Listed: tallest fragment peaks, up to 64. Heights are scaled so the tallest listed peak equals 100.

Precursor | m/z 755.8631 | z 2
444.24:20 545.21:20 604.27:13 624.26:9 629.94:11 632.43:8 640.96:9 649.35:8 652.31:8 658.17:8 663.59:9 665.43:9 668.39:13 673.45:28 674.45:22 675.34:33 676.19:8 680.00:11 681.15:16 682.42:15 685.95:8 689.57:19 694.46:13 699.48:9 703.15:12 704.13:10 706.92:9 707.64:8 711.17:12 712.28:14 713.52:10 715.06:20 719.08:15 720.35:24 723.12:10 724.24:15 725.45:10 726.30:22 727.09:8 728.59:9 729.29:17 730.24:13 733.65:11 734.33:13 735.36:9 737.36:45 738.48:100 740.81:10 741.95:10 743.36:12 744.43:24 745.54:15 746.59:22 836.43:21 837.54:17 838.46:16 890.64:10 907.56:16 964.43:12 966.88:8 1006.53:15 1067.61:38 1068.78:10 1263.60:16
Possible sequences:
* [Carbamidomethyl]-VNSM[Oxidation]VAYKTPVND - likely
Peaks accounted for:
mz,ion
444.24,y4
545.21,y5
604.27,b5
658.17,b6-NH3
673.45,y6
675.34,b6
676.19,b6 isotope
836.43,y7
907.56,y8
1006.53,y9
1067.61,b9
1068.78,b9 isotope
1263.60,b11

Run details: This one is from Mus musculus. FLAG immunoprecipitation from whole cell extracts, SDS-PAGE with silver staining, in-gel digestion implied, shotgun LC-MS/MS on an LTQ Orbitrap. Sample details: strain: Neuro2A; material: cells; extract: anti-FLAG immunoprecipitate, SDS-PAGE separated. Proteolysis: trypsin. MS/MS acquired on LTQ Orbitrap. Fragment tolerance: 0.5 m/z.